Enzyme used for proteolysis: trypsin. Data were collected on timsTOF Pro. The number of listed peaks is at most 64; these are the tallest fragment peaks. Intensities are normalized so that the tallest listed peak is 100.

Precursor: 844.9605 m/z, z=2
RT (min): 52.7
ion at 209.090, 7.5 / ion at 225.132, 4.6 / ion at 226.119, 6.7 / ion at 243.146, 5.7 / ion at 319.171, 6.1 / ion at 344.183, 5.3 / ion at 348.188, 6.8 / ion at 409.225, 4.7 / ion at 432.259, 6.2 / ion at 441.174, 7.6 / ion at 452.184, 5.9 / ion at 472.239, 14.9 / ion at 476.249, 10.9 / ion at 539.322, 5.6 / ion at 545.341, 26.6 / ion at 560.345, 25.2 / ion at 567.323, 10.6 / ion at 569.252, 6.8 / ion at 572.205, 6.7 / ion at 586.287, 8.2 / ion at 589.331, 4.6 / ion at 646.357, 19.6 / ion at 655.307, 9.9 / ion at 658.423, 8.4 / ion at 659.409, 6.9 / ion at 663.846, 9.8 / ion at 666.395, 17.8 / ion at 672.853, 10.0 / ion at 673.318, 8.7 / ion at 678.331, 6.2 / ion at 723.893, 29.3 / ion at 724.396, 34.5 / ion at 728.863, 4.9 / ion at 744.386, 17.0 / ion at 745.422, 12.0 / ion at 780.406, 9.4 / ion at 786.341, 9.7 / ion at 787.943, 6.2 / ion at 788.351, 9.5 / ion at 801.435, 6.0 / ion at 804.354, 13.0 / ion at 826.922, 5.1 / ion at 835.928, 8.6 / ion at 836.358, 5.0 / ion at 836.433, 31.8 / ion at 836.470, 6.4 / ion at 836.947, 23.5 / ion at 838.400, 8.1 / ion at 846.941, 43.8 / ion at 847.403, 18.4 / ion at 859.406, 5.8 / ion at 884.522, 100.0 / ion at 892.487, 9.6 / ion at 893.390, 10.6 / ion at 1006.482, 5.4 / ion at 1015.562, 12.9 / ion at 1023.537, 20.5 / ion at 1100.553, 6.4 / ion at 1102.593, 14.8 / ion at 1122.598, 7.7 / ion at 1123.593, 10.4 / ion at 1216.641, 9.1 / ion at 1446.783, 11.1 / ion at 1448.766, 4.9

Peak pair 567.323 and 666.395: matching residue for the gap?
The spacing of 99.072 matches valine (V), whose residue mass is 99.068.

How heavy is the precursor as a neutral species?
By the relation M = (m/z − 1.00728) × 2, M is 1687.906 Da.

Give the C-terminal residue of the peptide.
Lysine, i.e. K.

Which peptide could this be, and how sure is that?
1. NKPNIVMFVGLQGSGK | almost certain

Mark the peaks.
225.13 → b2-H2O
226.12 → b2-NH3
243.15 → b2
348.19 → y4
476.25 → y5
567.32 → b5
589.33 → y6
646.36 → y7
666.40 → b6
723.89 → y14++
724.40 → y14++ 13C
745.42 → y8
780.41 → b7-NH3
787.94 → y15++
892.49 → y9
1023.54 → y10
1122.60 → y11
1123.59 → y11 13C
1446.78 → y14
Likely also present: TLEQNSMPQVSNVLK [z=2] - b3 344.18, b4 472.24, y5 560.35, b5 586.29, y6 659.41, b6 673.32, b7 804.35, y8 884.52, y9 1015.56, y10 1102.59, y11 1216.64